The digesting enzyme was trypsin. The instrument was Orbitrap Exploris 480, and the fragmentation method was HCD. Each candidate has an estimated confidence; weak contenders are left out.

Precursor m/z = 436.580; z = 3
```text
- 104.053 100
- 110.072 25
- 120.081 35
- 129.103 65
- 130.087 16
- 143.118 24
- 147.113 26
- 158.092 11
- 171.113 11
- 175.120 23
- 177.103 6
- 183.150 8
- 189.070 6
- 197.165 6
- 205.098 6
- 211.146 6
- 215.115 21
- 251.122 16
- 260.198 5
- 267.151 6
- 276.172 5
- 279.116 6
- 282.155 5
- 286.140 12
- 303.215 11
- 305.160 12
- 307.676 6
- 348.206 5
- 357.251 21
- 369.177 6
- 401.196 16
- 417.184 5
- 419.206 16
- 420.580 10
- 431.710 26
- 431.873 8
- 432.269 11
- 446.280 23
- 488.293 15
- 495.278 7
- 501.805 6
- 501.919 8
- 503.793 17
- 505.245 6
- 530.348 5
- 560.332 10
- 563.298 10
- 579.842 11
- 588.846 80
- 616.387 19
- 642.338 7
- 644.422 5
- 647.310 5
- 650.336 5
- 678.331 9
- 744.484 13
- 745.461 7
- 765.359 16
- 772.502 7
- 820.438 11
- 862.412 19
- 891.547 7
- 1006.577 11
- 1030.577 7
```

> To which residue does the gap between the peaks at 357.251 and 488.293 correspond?
Here the gap is 131.042, a match for methionine (M) with its residue mass of 131.040.

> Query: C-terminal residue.
K, lysine.

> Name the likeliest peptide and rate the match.
MGLDFKKMPLK
How sure: 0.99

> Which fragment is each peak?
imm(M) 104.05, imm(F) 120.08, y1-H2O 129.10, y1-NH3 130.09, GL-CO internal 143.12, y1 147.11, GL internal 171.11, PL-CO internal 183.15, b2 189.07, PL internal 211.15, y2 260.20, FK internal 276.17, GLD internal 286.14, y3 357.25, b4 417.18, y7²⁺ 446.28, y4 488.29, y8-NH3²⁺ 495.28, y8²⁺ 503.79, y9²⁺ 560.33, y10-H2O²⁺ 579.84, y10²⁺ 588.85, y5 616.39, y6 744.48, b7 820.44, y7 891.55, y8 1006.58

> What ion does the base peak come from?
The peak at m/z 104.053 comes from imm(M), that is, the immonium ion of methionine.